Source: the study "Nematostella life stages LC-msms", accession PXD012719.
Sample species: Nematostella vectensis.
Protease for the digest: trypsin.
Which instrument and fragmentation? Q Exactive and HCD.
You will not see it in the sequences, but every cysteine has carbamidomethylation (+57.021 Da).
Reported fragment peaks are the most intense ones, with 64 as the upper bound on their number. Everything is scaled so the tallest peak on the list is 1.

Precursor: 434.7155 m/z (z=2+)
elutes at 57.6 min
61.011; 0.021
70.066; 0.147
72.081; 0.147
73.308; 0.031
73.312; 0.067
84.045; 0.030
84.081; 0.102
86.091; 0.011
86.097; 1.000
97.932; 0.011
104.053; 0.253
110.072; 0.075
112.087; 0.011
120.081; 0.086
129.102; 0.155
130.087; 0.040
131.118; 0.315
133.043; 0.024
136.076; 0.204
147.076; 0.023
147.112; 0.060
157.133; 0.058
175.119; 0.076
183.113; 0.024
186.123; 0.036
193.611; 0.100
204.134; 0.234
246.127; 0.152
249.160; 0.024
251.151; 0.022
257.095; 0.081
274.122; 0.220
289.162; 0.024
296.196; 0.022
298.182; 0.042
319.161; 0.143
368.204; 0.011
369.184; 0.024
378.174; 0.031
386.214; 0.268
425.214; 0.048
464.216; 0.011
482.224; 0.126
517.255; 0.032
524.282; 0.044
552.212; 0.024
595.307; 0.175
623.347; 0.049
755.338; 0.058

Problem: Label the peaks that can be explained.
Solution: 147.112: y1 +K; 204.134: y2 +G; 319.161: y3 +D; 482.224: y4 +Y; 595.307: y5 +L; 755.338: y6 +C; 378.174: y6 2+; 274.122: b2 +LC; 129.102: y1-H2O; 130.087: y1-NH3; 186.123: y2-H2O; 464.216: y4-H2O; 246.127: a2; 552.212: int(CLYD); 84.081: K-NH3 immonium; 86.097: L/I immonium; 133.043: C(cam) immonium; 136.076: Y immonium

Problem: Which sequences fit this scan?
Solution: LCLYDGK (0.99)

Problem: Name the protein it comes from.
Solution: Actin-interacting protein 1 (NEMVEDRAFT_v1g164461, A7RZB4), residues 214 to 220.

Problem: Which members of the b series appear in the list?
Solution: b2.